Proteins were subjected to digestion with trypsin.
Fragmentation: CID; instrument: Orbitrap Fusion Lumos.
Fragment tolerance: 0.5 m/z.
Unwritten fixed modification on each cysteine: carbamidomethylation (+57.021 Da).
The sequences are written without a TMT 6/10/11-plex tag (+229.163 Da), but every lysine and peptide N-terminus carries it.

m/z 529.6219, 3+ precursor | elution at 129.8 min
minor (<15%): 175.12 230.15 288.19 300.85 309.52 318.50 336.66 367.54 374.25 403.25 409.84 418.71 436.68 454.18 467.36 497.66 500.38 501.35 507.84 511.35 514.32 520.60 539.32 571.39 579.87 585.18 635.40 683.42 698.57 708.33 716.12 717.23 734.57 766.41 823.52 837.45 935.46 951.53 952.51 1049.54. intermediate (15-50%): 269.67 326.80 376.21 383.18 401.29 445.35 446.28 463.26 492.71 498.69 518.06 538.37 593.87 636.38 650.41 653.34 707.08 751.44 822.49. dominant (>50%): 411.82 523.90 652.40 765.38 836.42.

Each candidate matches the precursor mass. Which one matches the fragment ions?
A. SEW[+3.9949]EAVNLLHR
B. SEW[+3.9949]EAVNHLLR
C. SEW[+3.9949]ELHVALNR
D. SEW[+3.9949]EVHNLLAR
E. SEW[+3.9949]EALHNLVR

B = SEW[+3.9949]EAVNHLLR. Tally of matched b and y ions: 19 for A, 23 for B, 11 for C, 11 for D and 14 for E.

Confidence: 90%
Peaks accounted for: 175.12: y1; 288.19: y2; 401.29: y3; 538.37: y4; 269.67: y4^2; 652.40: y5; 326.80: y5^2; 751.44: y6; 376.21: y6^2; 822.49: y7; 411.82: y7^2; 951.53: y8; 571.39: y9^2; 636.38: b3; 765.38: b4; 836.42: b5; 418.71: b5^2; 935.46: b6; 1049.54: b7; 593.87: b8^2; 650.41: b9^2; 707.08: b10^2; 635.40: y5-NH3; 467.36: y8-H2O^2; 409.84: b5-H2O^2; 523.90: precursor-H2O^3; 539.32: y4 isotope; 653.34: y5 isotope; 766.41: b4 isotope; 823.52: y7 isotope; 837.45: b5 isotope; 952.51: y8 isotope